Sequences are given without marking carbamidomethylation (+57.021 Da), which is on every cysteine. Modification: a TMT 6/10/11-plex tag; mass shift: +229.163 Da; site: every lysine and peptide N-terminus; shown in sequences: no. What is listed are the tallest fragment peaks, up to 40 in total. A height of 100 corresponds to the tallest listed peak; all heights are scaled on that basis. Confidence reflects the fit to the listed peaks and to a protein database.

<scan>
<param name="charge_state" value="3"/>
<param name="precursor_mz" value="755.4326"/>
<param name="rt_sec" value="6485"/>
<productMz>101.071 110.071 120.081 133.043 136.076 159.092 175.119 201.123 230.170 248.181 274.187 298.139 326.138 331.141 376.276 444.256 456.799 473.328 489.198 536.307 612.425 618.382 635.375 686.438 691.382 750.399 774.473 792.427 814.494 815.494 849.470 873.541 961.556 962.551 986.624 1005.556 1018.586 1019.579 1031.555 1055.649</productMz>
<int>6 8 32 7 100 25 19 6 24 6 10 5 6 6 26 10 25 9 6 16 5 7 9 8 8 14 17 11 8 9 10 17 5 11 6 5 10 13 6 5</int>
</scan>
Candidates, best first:
1. FIQVGVISWGVVDVCK (prob. 99%)
Modifications: only the fixed ones | Chemical formula: C100[13C]8H172N22[15N]2O26S | Monoisotopic mass: 2263.2804 Da | Mass error: -2.0 ppm | Explained intensity: 44% | Cleavages seen: 10 of 15 | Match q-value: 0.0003 | From protein: Complement factor B (CFB, P81187) | Protein positions: 711-726 | Taxon: Bos taurus
Fragment assignments:
101.071 immonium Q
120.081 immonium F
133.043 immonium C(cam)
159.092 immonium W
230.170 intact tag
331.141 SWG internal
376.276 y1
536.307 y2
618.382 b3
635.375 y3
750.399 y4
774.473 b5
849.470 y5
873.541 b6
986.624 b7
1005.556 y7
1055.649 b8-H2O

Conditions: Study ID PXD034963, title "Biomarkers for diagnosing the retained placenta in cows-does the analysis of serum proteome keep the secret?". The sample was sourced from Bos taurus. Sample conditions: material: serum; time: 12-24 h after calving; mixed groups: retained placenta and physiologic puerperium samples plus pooled internal standard. The peptides come from proteins digested with trypsin. For these measurements the instrument was Q Exactive.